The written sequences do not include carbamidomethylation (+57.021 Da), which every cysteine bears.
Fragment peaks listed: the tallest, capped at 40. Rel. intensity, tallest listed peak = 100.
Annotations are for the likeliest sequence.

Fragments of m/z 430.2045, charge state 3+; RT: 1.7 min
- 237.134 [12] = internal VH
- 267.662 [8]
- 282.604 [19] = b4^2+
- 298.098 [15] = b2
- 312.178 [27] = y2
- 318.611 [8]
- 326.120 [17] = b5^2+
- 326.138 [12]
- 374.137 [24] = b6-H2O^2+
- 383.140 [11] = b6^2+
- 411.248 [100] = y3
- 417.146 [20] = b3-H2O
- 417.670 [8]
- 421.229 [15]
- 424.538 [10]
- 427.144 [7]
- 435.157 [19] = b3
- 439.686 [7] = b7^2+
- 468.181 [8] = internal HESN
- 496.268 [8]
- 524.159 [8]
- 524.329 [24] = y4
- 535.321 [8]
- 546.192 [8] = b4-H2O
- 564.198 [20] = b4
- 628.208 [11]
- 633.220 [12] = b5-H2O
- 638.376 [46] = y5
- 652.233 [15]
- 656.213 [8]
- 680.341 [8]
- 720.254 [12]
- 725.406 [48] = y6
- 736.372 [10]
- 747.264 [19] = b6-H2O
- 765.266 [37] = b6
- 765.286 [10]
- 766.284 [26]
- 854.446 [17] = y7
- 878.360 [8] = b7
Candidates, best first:
* HCHESNIVHR (confidence 99%)
Theoretical neutral mass: 1287.5891 Da
Share of listed intensity explained: 73%
Backbone bonds with an ion: 7 of 9
Measured neutral mass: 1287.592 Da
Stretches of unproven order: H1-C2, H9-R10

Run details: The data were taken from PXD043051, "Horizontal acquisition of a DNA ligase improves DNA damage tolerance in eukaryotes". organism=Adineta vaga. Conditions of this sample: material: whole animal soluble protein extract. Digested with trypsin. Acquisition instrument: timsTOF Pro.